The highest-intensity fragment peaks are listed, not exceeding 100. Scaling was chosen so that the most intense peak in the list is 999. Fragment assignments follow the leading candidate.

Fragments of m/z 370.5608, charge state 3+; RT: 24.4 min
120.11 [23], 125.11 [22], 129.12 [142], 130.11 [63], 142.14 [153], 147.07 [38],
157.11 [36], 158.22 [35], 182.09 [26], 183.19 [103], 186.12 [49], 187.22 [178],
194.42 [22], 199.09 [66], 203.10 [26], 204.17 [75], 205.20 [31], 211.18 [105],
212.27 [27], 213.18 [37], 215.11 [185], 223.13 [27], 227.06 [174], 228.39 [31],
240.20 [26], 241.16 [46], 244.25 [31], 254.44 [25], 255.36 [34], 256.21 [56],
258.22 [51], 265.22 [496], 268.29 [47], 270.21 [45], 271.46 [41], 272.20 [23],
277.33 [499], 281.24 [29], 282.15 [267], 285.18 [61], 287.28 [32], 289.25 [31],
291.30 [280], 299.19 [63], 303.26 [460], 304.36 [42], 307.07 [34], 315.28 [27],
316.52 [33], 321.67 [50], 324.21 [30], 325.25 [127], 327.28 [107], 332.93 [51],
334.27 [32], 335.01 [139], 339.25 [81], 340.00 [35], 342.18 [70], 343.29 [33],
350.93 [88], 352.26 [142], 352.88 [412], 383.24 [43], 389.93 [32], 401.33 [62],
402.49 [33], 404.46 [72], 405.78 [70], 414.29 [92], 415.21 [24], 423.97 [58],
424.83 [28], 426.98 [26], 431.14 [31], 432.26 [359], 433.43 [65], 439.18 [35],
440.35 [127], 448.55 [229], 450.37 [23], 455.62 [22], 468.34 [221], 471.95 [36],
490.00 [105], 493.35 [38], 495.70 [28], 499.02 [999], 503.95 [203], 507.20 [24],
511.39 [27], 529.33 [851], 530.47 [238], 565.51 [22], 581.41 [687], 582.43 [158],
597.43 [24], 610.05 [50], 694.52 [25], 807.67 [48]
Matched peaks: 147.07 y(1) +K, 204.17 y(2) +G, 303.26 y(3) +V, 432.26 y(4) +E, 529.33 y(5) +P, 265.22 y(5)^2+, 448.55 y(8)^2+ +RPL, 499.02 y(9)^2+ +T, 215.11 b(2) +IT, 468.34 b(4) +RP, 581.41 b(5) +L, 291.30 b(5)^2+, 129.12 y(1)-H2O, 414.29 y(4)-H2O, 490.00 y(9)-H2O^2+, 440.35 a(4), 187.22 a(2) or y(2)-NH3, 433.43 y(4) isotope, 530.47 y(5) isotope, 582.43 b(5) isotope
Top hit: ITRPLPEVGK
Confidence: 0.99
Could also be: none
Theoretical neutral mass: 1108.6604 Da
Error: +0.1 ppm
Bonds covered: 8 of 9
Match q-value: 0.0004

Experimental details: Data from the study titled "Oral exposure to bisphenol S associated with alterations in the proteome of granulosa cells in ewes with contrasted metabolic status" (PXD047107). Sample organism: Ovis aries. Proteins were cut into peptides with trypsin. MS used: LTQ Orbitrap Velos. Fragments were measured at unit resolution, so match them within 0.5 m/z.